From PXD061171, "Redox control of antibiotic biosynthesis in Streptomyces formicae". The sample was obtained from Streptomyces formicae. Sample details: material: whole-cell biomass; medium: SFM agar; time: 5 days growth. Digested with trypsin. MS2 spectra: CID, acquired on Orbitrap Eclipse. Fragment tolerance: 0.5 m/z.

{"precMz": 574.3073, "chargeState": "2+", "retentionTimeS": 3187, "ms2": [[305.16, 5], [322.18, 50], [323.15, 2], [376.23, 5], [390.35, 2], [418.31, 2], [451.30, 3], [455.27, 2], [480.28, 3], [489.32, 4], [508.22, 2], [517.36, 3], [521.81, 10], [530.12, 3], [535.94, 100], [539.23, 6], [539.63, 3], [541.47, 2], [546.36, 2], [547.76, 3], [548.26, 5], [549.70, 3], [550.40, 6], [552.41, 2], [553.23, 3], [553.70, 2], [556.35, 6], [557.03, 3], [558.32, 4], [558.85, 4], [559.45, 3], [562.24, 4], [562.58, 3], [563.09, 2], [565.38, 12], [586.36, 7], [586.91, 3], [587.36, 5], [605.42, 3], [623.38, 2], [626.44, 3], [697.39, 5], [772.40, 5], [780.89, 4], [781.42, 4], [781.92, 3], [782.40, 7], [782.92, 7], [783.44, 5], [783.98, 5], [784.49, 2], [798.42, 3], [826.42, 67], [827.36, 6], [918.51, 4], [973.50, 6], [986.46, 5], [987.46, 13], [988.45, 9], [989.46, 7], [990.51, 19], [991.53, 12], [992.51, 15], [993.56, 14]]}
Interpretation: [TMTpro]-AYSAEFR
ID confidence: 0.99
Calculated mass: 1146.5994 Da; Error: +0.6 ppm; Backbone bonds with an ion: 6 of 6; Protein match: Uncharacterized protein (KY5_3055c, A0A291Q9C2); Organism: Streptomyces formicae; Neutral mass: 1146.600 Da
Peak annotations: 322.18 y2, 451.30 y3, 772.40 y6, 376.23 b1, 539.23 b2, 626.44 b3, 697.39 b4, 826.42 b5, 973.50 b6, 798.42 a5, 565.38 precursor-H2O++, 827.36 b5 isotope